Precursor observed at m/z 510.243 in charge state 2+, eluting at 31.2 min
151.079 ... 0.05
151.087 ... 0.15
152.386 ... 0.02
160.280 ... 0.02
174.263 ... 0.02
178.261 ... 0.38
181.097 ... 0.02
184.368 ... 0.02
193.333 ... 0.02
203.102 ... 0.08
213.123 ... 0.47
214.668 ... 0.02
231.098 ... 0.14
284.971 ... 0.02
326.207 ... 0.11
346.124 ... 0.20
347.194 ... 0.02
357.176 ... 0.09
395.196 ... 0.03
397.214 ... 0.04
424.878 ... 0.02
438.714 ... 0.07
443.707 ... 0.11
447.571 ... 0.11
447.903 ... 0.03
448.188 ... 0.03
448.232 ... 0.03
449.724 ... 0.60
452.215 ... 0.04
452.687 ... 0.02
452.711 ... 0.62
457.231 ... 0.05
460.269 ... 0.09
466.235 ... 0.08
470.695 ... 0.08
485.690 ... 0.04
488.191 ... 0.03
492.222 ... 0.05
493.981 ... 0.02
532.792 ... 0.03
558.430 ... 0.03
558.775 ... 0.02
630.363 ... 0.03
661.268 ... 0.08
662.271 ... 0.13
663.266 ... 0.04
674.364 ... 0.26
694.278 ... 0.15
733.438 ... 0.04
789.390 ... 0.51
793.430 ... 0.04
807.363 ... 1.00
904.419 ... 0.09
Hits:
1. TEDPNHLPP (prob. 0.99)
Elemental formula: C44H66N12O16; Calculated mass: 1018.4720 Da; Matched intensity: 58%; Backbone bonds with an ion: 5 of 8; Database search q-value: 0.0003; From protein: Homocysteine-responsive endoplasmic reticulum-resident ubiquitin-like domain member 1 protein (HERPUD1, Q15011); Measured neutral mass: 1018.471 Da; Stretches of unproven order: T1-E2, P4-H6
Assignments:
151.079 ... 0.05 (none)
151.087 ... 0.15 (none)
152.386 ... 0.02 (none)
160.280 ... 0.02 (none)
174.263 ... 0.02 (none)
178.261 ... 0.38 (none)
181.097 ... 0.02 (none)
184.368 ... 0.02 (none)
193.333 ... 0.02 (none)
203.102 ... 0.08 (a2)
213.123 ... 0.47 (y2)
214.668 ... 0.02 (none)
231.098 ... 0.14 (b2)
284.971 ... 0.02 (none)
326.207 ... 0.11 (y3)
346.124 ... 0.20 (b3)
347.194 ... 0.02 (none)
357.176 ... 0.09 (none)
395.196 ... 0.03 (y7++)
397.214 ... 0.04 (none)
424.878 ... 0.02 (none)
438.714 ... 0.07 (none)
443.707 ... 0.11 (b8-H2O++)
447.571 ... 0.11 (none)
447.903 ... 0.03 (none)
448.188 ... 0.03 (none)
448.232 ... 0.03 (none)
449.724 ... 0.60 (none)
452.215 ... 0.04 (none)
452.687 ... 0.02 (none)
452.711 ... 0.62 (b8++)
457.231 ... 0.05 (none)
460.269 ... 0.09 (none)
466.235 ... 0.08 (none)
470.695 ... 0.08 (none)
485.690 ... 0.04 (none)
488.191 ... 0.03 (none)
492.222 ... 0.05 (none)
493.981 ... 0.02 (none)
532.792 ... 0.03 (none)
558.430 ... 0.03 (none)
558.775 ... 0.02 (none)
630.363 ... 0.03 (none)
661.268 ... 0.08 (none)
662.271 ... 0.13 (none)
663.266 ... 0.04 (none)
674.364 ... 0.26 (y6)
694.278 ... 0.15 (b6)
733.438 ... 0.04 (none)
789.390 ... 0.51 (y7)
793.430 ... 0.04 (none)
807.363 ... 1.00 (b7)
904.419 ... 0.09 (b8)

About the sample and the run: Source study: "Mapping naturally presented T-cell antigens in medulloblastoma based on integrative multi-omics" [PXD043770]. The sample was taken from Homo sapiens. Recorded for this sample: material: brain tumor tissue; clinical group: medulloblastoma; extract: HLA class I immunoprecipitation (W6/32). Protease: none. How were the spectra acquired? On Orbitrap Fusion Lumos, using CID.